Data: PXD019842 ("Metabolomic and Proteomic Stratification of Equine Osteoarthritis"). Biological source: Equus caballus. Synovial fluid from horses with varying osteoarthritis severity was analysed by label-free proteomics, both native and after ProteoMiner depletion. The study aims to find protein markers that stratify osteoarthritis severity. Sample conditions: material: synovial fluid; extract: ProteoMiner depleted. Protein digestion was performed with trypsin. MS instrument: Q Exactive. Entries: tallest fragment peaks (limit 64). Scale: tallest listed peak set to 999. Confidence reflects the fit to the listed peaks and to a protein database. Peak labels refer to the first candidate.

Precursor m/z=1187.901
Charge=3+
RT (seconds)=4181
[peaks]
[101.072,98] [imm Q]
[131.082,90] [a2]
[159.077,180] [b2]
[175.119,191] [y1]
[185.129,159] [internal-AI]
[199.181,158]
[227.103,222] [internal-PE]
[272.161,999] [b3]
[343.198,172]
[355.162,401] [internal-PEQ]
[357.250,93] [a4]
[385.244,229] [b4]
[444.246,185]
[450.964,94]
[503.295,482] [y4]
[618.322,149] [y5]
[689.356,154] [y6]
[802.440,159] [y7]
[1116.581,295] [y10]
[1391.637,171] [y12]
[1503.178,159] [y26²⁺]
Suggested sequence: SAIIATPEQLQAAYEDGFHQC[+57.0215]DAGWLADQTVR
Estimated probability: 90%
PTMs: carbamidomethylation on C21 | Molecular formula: C155H233N43O52S | Matched intensity: 87% | Cleavages seen: 11 of 31 | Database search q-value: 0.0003 | Protein's organism: Equus caballus | Neutral mass: 3560.681 Da